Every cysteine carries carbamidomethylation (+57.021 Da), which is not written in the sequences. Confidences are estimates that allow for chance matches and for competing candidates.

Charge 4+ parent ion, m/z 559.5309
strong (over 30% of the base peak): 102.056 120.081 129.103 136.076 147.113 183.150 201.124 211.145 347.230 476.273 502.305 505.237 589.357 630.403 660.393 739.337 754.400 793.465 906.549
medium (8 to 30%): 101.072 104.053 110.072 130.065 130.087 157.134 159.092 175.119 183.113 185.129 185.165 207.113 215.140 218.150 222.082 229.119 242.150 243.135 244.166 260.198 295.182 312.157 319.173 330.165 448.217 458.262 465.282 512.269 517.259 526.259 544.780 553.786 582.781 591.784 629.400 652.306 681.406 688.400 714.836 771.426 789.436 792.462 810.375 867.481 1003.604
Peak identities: y1+ at 147.113; y2+ at 260.198; y3+ at 347.230; y4+ at 476.273; y5+ at 589.357; y5++ at 295.182; y6+ at 660.393; y7+ at 789.436; b2+ at 229.119; b8++ at 526.259; b9++ at 591.784; y1-H2O+ at 129.103; y1-NH3+ at 130.087; y4-H2O+ at 458.262; y7-H2O+ at 771.426; y13-NH3++ at 810.375; b8-H2O++ at 517.259; b9-H2O++ at 582.781; b11-H2O++ at 714.836; a1+ at 102.056; a2+ at 201.124; internal AL-CO at 157.134; internal AL at 185.129; internal LE-CO at 215.140; internal LE at 243.135; internal LES-H2O at 312.157; internal LES at 330.165; imm M at 104.053; imm H at 110.072; imm Y at 136.076; imm W at 159.092
Putative peptide: EVLKEHEWMYTEALESLK (99%)
Molecular formula: C101H155N23O32S | Calculated monoisotopic mass: 2234.0929 Da | Intensity explained: 48% | Bond coverage: 10 of 17 | From protein: SWI/SNF-related matrix-associated actin-dependent regulator of chromatin subfamily A containing DEAD/H box 1 (SMARCAD1, Q9H4L7) | Position in protein: 273-290 | Observed mass: 2234.094 Da | Stretches of unproven order: E1-V2, L3-W8, Y10-T11
Likely interfering peptide: VPLTVDEIASFGEGSR (3+), giving y1+ at 175.119; y3+ at 319.173; y4+ at 448.217; y5+ at 505.237; y6+ at 652.306; y7+ at 739.337; b7+ at 754.400; b8+ at 867.481

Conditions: The sample under study is from Homo sapiens. The sample: material: bladder tissue; method: LC-MS/MS, Q Exactive HF. The proteins underwent trypsin digestion. These are HCD spectra.